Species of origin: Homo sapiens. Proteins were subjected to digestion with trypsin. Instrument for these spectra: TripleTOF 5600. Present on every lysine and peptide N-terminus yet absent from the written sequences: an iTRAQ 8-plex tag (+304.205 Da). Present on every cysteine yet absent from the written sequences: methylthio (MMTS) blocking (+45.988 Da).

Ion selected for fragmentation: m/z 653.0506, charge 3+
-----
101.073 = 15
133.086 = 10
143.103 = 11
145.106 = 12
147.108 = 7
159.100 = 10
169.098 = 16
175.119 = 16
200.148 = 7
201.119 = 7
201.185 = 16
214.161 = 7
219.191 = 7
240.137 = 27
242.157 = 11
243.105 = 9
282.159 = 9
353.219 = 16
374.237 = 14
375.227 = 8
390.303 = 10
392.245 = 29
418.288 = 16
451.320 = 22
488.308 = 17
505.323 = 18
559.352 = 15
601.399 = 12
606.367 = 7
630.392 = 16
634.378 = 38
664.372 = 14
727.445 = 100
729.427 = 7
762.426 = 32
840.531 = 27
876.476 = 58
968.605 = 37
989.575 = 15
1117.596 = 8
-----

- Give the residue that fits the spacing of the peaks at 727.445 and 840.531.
  The residue mass of leucine or isoleucine (L/I) is 113.084, which matches the gap of 113.086.

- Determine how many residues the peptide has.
  Number of residues: 15.

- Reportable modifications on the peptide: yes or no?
  The answer is no.

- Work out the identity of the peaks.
  - 169.098: int(PA)
- 175.119: y1
- 353.219: int(LPAA)
- 392.245: b1
- 505.323: b2
- 559.352: y5
- 606.367: a3
- 630.392: y6
- 634.378: b3
- 727.445: y7
- 762.426: b4
- 840.531: y8
- 876.476: b5
- 968.605: y9
- 989.575: b6
- 1117.596: b7

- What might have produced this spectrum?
  SLEQNIQLPAALLSR
P(correct): 0.99

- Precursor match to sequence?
  Theoretical m/z 653.0510; mass error -0.6 ppm.

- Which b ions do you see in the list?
  b1, b2, b3, b4, b5, b6 and b7.

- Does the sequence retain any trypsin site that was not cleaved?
  Missed cleavages: none.